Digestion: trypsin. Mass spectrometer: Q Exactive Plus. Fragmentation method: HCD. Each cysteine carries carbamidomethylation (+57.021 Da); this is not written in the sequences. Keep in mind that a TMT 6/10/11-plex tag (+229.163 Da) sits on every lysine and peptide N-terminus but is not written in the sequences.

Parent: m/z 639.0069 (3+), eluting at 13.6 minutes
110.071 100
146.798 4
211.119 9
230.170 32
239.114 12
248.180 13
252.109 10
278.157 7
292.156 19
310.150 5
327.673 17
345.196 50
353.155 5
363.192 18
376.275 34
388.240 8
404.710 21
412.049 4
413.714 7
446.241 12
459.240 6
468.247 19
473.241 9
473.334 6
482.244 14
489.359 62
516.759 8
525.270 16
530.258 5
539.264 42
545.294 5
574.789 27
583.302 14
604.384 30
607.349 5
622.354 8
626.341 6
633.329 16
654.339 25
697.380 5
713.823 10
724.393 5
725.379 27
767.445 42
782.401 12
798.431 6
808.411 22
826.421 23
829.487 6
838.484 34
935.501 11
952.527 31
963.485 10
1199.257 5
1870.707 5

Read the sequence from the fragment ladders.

The precursor at m/z 639.0069 with charge 3+ has a neutral mass of 1913.999 Da.

y series, reading in from the C-terminus, initial value water plus a proton (19.018):
y1 376.275: +357.257 = K(+229.16)
y2 489.359: +113.084 = L/I
y3 604.384: +115.025 = D
y4 767.445: +163.061 = Y
y5 838.484: +71.039 = A
y6 952.527: +114.043 = N
Delta mass, final y ion to intact peptide (MH+): 962.48 = an unresolved gap

From a start of one proton (1.007), the b ions read from the N-terminal end:
b1 345.196: +344.189 = a mass that would fit D, after taking off the terminal +229.16
b2 446.241: +101.045 = T
b3 583.302: +137.061 = H
b4 654.339: +71.037 = A
b5 725.379: +71.040 = A
b6 826.421: +101.042 = T
b7 963.485: +137.064 = H

Partial sequence: [344.189]THAATHNAYDLK. I and L are not distinguished.

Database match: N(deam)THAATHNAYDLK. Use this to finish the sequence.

(tmt)-N(deam) accounts for the 344.189 gap (calc. 344.190).
Calculated mass 1914.000 Da; observed 1913.999 Da.

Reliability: 99%
Interpreted peaks:
mz,ion
110.07,immonium H
211.12,int. TH-CO
230.17,intact tag
239.11,int. TH
252.11,int. HN
292.16,b3++
310.15,int. THA
327.67,b4++
345.20,b1
353.16,int. THN
363.19,b5++
376.28,y1
404.71,b6-H2O++
413.71,b6++
446.24,b2
473.24,b7-H2O++
482.24,b7++
489.36,y2
530.26,b8-H2O++
539.26,b8++
545.29,y7++
574.79,b9++
583.30,b3
604.38,y3
626.34,a4
633.33,prec-NH3+++
654.34,b4
697.38,a5
713.82,b11++
725.38,b5
767.45,y4
798.43,a6
808.41,b6-H2O
826.42,b6
838.48,y5
935.50,y6-NH3
952.53,y6
963.49,b7